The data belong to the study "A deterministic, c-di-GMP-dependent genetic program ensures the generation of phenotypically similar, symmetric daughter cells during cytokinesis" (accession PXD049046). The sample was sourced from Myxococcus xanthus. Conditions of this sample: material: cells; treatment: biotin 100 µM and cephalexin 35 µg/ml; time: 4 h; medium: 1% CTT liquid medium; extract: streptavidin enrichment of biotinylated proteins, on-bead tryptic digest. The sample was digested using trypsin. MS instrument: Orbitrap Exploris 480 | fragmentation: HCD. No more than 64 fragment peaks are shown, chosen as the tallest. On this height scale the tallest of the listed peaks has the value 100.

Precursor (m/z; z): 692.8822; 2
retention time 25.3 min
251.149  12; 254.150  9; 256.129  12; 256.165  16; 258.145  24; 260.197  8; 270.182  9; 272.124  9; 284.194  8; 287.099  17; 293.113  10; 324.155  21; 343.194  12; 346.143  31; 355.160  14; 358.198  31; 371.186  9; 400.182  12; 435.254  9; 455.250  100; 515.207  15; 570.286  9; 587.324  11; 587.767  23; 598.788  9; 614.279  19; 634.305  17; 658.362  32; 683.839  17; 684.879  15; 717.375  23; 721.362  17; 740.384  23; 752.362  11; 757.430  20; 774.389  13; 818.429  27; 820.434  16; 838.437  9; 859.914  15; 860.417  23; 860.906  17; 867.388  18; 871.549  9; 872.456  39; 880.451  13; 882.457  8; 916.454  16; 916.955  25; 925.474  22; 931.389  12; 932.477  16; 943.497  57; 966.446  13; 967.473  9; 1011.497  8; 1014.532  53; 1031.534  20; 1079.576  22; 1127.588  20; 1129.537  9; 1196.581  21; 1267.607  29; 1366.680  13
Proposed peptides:
  VGTLAADVAQNLGR: very high, 99%
Mass error: +2.0 ppm; Cleavages seen: 7 of 13; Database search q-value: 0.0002
Peak annotations: y5 587.32; y6 658.36; y7 757.43; y8 872.46; y9 943.50; y10 1014.53; b3 258.15; internal-LAA 256.17; internal-GTLA 343.19